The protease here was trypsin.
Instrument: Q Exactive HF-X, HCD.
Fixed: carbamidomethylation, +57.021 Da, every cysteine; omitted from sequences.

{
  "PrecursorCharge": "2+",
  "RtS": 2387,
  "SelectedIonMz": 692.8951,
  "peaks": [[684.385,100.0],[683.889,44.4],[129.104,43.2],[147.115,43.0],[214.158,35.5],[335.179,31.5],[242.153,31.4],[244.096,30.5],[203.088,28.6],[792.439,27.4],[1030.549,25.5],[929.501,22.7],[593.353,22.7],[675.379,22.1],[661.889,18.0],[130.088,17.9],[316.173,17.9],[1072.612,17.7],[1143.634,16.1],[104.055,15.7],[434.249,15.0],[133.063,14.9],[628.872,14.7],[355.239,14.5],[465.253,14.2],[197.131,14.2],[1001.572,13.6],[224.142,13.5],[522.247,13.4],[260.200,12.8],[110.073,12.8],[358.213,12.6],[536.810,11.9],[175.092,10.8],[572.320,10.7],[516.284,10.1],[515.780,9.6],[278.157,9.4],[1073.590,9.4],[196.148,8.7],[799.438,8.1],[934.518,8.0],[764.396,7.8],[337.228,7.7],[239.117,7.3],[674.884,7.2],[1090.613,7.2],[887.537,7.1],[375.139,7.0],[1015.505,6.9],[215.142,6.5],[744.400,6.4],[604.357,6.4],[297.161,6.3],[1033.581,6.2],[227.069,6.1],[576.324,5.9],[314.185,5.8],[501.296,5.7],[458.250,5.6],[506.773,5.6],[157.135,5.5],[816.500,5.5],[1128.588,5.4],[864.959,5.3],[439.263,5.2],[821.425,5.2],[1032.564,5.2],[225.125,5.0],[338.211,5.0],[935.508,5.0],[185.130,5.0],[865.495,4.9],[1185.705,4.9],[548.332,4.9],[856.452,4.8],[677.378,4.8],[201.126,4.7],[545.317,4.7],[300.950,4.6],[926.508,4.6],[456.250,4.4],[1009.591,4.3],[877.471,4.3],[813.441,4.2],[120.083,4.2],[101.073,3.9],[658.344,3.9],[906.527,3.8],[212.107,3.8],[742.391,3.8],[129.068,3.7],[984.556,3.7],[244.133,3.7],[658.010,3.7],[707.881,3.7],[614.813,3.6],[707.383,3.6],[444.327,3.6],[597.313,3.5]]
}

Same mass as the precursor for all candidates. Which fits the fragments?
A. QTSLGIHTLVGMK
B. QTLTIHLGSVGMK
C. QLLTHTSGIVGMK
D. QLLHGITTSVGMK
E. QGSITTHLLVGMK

Answer: C, QLLTHTSGIVGMK.

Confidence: 0.99
Explained peaks:
ion	m/z
y1	147.115
y2	278.157
y3	335.179
y4	434.249
y6	604.357
y8	792.439
y9	929.501
y9++	465.253
y10	1030.549
y10++	515.780
y11	1143.634
y11++	572.320
b2	242.153
b3	355.239
b5	593.353
y1-H2O	129.104
y1-NH3	130.088
y9-H2O++	456.250
y10-H2O++	506.773
b2-H2O	224.142
b2-NH3	225.125
b3-H2O	337.228
b3-NH3	338.211
b4-NH3	439.263
b5-NH3	576.324
b7-NH3	764.396
b8-NH3	821.425
b9-NH3	934.518
b10-NH3	1033.581
b11-NH3	1090.613
b11-H2O++	545.317
a1	101.073
a2	214.158
precursor-H2O++	683.889
precursor-NH3++	684.385
int(LT-H2O)	197.131
int(LT)	215.142
int(TH)	239.117
imm. M	104.055
imm. H	110.073
y10++ M+1	516.284